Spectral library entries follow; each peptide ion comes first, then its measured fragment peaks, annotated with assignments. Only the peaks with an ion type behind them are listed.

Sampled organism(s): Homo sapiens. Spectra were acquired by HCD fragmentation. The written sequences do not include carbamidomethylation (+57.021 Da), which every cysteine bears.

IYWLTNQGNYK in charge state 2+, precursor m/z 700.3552
129.103 (0.31) y1-H2O
130.087 (0.04) y1-NH3
136.076 (1.00) imm. Y
147.113 (0.08) y1
159.092 (1.00) imm. W
197.129 (0.07) int(LT-H2O)
215.140 (0.07) int(LT)
216.099 (0.04) int(TN)
243.109 (0.04) int(NQ)
249.160 (0.95) a2
272.176 (0.23) int(WL-CO)
277.157 (0.35) b2
300.172 (0.04) int(WL)
310.177 (0.04) y2
322.156 (0.16) int(YW-CO)
350.152 (0.16) int(YW)
424.220 (0.05) y3
463.236 (0.23) b3
481.240 (0.26) y4
592.279 (0.07) y5-NH3
609.303 (0.17) y5
706.321 (0.06) y6-NH3
723.346 (0.33) y6
807.363 (0.06) y7-NH3
824.392 (0.94) y7
919.465 (0.05) b7
937.476 (0.64) y8
1123.555 (0.39) y9
Confidence: high, 99%

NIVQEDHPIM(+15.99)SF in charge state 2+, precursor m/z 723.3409
101.071 (0.04) imm. Q
102.055 (0.03) imm. E
110.072 (0.15) imm. H
120.081 (0.17) imm. F
166.086 (0.08) y1
183.149 (0.01) int(PI-CO)
200.139 (1.00) a2
211.107 (0.03) b2-NH3
211.144 (0.02) int(PI)
228.134 (0.53) b2
235.074 (0.03) int(M(+15.99)S)
235.108 (0.03) y2-H2O
253.092 (0.02) int(DH)
253.118 (0.08) y2
258.108 (0.01) int(QE)
310.176 (0.03) b3-NH3
327.203 (0.13) b3
358.177 (0.04) int(PIM(+15.99))
382.139 (0.04) y3-H2O
400.153 (0.05) y3
546.290 (0.03) y5-CH4SO
566.298 (0.03) b5-H2O
592.270 (0.02) y5-H2O
610.287 (0.12) y5
729.340 (0.02) y6-H2O
747.347 (0.04) y6
808.388 (0.02) a7
836.398 (0.02) b7
862.372 (0.03) y7
927.422 (0.02) y8-CH4SO
973.403 (0.02) y8-H2O
991.415 (0.05) y8
1046.521 (0.02) b9
1101.473 (0.05) y9-H2O
1102.451 (0.08) y9-NH3
1119.481 (0.05) y9
1154.549 (0.07) y10-CH4SO
1218.547 (0.14) y10
Confidence: high, 99%

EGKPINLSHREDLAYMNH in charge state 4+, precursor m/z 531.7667
110.073 (0.96) imm. H
136.077 (0.94) imm. Y
156.078 (1.00) y1
183.151 (0.36) int(PI-CO)
186.126 (0.12) int(GK)
211.146 (0.10) int(PI)
225.101 (0.09) int(SH)
252.112 (0.14) y2-H2O
253.095 (0.21) y2-NH3
270.122 (0.45) y2
282.618 (0.13) y4 2+
297.159 (0.10) b3-H2O
311.177 (0.09) b6-H2O 2+
325.189 (0.16) int(PIN)
383.153 (0.10) y3-H2O
384.139 (0.17) y3-NH3
394.212 (0.11) b4-H2O
401.164 (0.38) y3
411.237 (0.09) b8-H2O 2+
507.301 (0.40) b5-H2O
527.267 (0.24) prec-H2O 4+
527.516 (0.44) prec-NH3 4+
538.243 (0.16) int(HRED)
547.203 (0.13) y4-NH3
564.230 (0.60) y4
603.966 (0.20) y15 3+
621.340 (0.28) b6-H2O
634.787 (0.11) y10-NH3 2+
635.268 (0.30) y5
643.298 (0.33) y10 2+
678.302 (0.23) y11-NH3 2+
679.852 (0.55) b12-H2O 2+
686.813 (0.55) y11 2+
688.862 (0.26) b12 2+
734.422 (0.12) b7-H2O
736.390 (0.26) b13-H2O 2+
743.359 (0.11) y12 2+
743.858 (0.16) y12 2+ isotope
745.400 (0.10) b13 2+
748.347 (0.19) y6
771.913 (0.43) b14-H2O 2+
780.919 (0.10) b14 2+
800.377 (0.18) y13 2+
1131.510 (0.08) y9-NH3
Confidence: high, 99%

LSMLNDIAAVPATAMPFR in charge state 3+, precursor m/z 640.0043
104.053 (0.15) imm. M
115.087 (0.02) int(AA-CO)
120.081 (0.29) imm. F
141.102 (0.23) int(PA-CO)
143.081 (0.02) int(AA)
143.118 (0.03) int(AV-CO)
155.081 (0.02) int(AT-H2O)
169.097 (0.26) int(PA)
169.133 (0.02) int(VP-CO)
171.113 (0.03) int(AV)
173.092 (0.04) int(AT)
173.128 (0.25) a2
175.119 (0.08) y1
185.128 (0.04) int(IA)
197.128 (0.04) int(VP)
201.123 (0.17) b2
219.080 (0.03) int(SM)
228.134 (0.04) int(LN)
229.118 (0.04) int(DI)
230.077 (0.02) int(ND)
242.150 (0.04) int(AAV)
252.134 (0.07) int(PAT-H2O)
256.165 (0.02) int(IAA)
270.145 (0.09) int(PAT)
300.155 (0.04) int(DIA)
314.153 (0.04) b3-H2O
332.164 (0.03) b3
341.182 (0.06) int(PATA)
343.161 (0.05) int(LND)
371.192 (0.02) int(DIAA)
388.199 (0.02) y7-H2O 2+
402.214 (0.08) y3-NH3
414.199 (0.02) int(NDIA)
419.240 (0.18) y3
436.726 (0.18) y8-H2O 2+
445.731 (0.25) y8 2+
472.223 (0.03) int(PATAM)
474.202 (0.04) int(MLND)
550.281 (0.15) y4
621.318 (0.17) y5
656.308 (0.05) b6-H2O
674.318 (0.09) b6
722.366 (0.40) y6
775.392 (0.03) y7-H2O
787.403 (0.05) b7
793.403 (0.25) y7
840.431 (0.02) b8-H2O
858.437 (0.05) b8
872.446 (0.07) y8-H2O
890.456 (1.00) y8
911.466 (0.03) b9-H2O
929.477 (0.06) b9
989.524 (0.02) y9
1060.563 (0.03) y10
Confidence: high, 99%